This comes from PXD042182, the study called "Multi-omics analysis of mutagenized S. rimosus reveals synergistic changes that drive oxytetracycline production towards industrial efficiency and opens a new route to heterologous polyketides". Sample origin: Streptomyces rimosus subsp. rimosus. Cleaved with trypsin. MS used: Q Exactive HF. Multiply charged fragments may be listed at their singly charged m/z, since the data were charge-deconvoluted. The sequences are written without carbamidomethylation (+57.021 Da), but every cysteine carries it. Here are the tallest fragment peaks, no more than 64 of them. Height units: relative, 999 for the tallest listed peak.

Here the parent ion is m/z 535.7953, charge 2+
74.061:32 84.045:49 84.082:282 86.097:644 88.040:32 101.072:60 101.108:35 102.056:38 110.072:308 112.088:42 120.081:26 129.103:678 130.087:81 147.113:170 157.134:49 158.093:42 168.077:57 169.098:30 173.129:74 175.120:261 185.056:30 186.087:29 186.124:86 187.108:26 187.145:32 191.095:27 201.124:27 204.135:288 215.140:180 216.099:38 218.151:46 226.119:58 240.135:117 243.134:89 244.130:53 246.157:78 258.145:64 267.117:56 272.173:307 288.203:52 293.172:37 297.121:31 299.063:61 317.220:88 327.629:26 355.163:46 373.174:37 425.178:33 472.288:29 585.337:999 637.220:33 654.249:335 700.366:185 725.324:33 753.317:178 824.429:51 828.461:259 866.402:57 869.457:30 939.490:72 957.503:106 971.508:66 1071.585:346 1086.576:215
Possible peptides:
- IEKDPALER (98%)
Mods: none | Molecular formula: C46H79N13O16 | Theoretical neutral mass: 1069.5768 Da | Share of listed intensity explained: 43% | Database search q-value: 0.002 | Protein: Chaperone protein ClpB (clpB, A0ABY3Z426) | Position in protein: 325-333 | Measured neutral mass: 1069.576 Da | Order taken from the database: P5-E8
Peak annotations: [(84.045, "imm(E-H2O)"), (84.082, "imm(K-NH3)"), (86.097, "imm(L/I)"), (88.040, "imm(D)"), (101.108, "imm(K)"), (102.056, "imm(E)"), (112.088, "imm(R-NH3)"), (158.093, "y1-NH3"), (175.120, "y1"), (215.140, "a2"), (243.134, "b2"), (293.172, "y5^2+"), (355.163, "internal EKD-H2O"), (373.174, "internal EKD"), (585.337, "y5"), (700.366, "y6"), (828.461, "y7"), (939.490, "y8-H2O"), (957.503, "y8")]